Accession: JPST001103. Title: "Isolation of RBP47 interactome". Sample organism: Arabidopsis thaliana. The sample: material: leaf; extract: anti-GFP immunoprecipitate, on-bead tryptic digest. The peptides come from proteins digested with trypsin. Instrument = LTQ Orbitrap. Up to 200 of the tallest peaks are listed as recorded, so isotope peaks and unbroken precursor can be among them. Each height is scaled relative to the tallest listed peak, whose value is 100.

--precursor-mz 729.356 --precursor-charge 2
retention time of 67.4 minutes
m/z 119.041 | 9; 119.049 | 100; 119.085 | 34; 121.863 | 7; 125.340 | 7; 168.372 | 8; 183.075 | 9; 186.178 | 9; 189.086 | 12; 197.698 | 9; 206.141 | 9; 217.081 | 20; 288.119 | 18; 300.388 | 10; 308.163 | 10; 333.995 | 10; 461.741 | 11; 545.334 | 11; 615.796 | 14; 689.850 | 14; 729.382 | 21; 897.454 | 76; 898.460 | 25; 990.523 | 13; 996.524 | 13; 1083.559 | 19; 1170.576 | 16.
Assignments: 897.45 [y8]; 996.52 [y9 +V]; 1083.56 [y10 +S]; 1170.58 [y11 +S]; 217.08 [b2 +SE]; 288.12 [b3 +A]; 189.09 [a2]; 898.46 [y8+i]
Proposed sequence: SEASSVGGFYAINR (confidence 90%)
Modifications: none | Bonds covered: 5 of 13 | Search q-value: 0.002 | Neutral mass: 1456.697 Da | Termini: one end was not made by the enzyme | Order not shown by the fragments: S1-E2, G7-R14